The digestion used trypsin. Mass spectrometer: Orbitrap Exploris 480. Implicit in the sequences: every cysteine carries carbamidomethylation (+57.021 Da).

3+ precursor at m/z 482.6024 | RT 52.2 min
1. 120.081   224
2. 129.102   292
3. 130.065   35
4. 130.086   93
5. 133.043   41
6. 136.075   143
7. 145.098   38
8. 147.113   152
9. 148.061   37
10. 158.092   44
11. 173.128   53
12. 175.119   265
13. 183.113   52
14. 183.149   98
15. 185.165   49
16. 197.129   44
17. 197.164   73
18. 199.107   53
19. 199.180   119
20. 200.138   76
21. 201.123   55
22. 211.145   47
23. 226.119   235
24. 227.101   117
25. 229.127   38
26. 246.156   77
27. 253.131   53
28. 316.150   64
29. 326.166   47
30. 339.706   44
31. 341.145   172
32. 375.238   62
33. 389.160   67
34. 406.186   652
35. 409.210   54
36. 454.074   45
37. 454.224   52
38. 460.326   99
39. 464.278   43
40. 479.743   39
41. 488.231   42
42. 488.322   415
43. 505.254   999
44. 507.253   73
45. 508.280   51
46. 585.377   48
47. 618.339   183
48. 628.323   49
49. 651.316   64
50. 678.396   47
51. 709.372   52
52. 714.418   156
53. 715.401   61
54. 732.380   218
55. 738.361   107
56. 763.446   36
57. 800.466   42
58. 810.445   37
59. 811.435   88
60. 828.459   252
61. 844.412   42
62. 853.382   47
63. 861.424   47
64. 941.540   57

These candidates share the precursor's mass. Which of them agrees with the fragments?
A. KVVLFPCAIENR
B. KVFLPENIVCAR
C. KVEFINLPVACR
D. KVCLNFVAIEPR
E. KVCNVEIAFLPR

The answer is B. Matched fragment ions of the b and y series: 1 for A, 15 for B, 6 for C, 1 for D and 1 for E.

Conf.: 0.99
Peak assignments: 120.08 = immonium F | 133.04 = immonium C(cam) | 158.09 = y1-NH3+ | 175.12 = y1+ | 199.11 = internal PE-CO | 211.15 = b2-NH3+ | 227.10 = internal PE | 229.13 = y2-NH3+ | 246.16 = y2+ | 253.13 = y4++ | 341.15 = internal PEN | 375.24 = b3+ | 389.16 = y3-NH3+ | 406.19 = y3+ | 460.33 = a4+ | 479.74 = y8++ | 488.23 = y4-NH3+ | 488.32 = b4+ | 505.25 = y4+ | 585.38 = b5+ | 618.34 = y5+ | 714.42 = b6+ | 732.38 = y6+ | 800.47 = a7+ | 810.45 = b7-H2O+ | 811.44 = b7-NH3+ | 828.46 = b7+ | 861.42 = y7+ | 941.54 = b8+